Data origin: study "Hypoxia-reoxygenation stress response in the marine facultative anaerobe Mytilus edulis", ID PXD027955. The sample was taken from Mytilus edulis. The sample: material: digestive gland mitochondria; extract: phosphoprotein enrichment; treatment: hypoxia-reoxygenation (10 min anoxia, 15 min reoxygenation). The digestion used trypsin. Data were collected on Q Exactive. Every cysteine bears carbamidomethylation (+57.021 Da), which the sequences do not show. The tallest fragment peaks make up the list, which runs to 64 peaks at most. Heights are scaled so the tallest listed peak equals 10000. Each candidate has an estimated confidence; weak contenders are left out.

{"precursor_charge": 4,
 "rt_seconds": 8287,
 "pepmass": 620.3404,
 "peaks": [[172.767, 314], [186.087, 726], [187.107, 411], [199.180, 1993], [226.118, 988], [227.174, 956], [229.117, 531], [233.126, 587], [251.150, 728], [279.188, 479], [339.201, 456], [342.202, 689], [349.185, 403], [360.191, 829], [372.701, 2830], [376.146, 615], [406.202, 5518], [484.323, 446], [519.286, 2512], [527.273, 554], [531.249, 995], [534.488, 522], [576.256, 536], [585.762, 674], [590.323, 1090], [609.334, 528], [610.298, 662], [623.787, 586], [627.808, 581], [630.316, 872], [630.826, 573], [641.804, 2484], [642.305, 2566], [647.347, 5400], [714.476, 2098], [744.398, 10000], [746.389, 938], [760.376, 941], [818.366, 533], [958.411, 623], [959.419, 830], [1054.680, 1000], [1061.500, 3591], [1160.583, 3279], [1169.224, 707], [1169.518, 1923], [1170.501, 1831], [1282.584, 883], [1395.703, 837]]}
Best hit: LHFETTGDGPNIILLLPGALGSSR, probable
Chemical formula: C111H180N30O34
Precursor error: +1.9 ppm
Matched intensity: 64%
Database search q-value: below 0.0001
From protein: BPHL (MEDL_25246, A0A8S3RQD6)
Taxon: Mytilus edulis
Precursor neutral mass: 2477.332 Da
Order not fixed by the main ion series: L1-H2, F3-G9, P10-N11, S22-R24
Fragment matches: int II-CO (199.18) | int PGA (226.12) | int II (227.17) | b2+ (251.15) | int LPGA (339.20) | y3+ (349.19) | y8++ (372.70) | y4+ (406.20) | y5+ (519.29) | b11-H2O++ (576.26) | y6+ (590.32) | b5-H2O+ (610.30) | y7-NH3+ (630.32) | b12++ (641.80) | b12++ 13C (642.31) | y7+ (647.35) | y8+ (744.40) | b14-NH3++ (746.39) | b9+ (958.41) | b11+ (1169.52) | b12+ (1282.58) | b13+ (1395.70)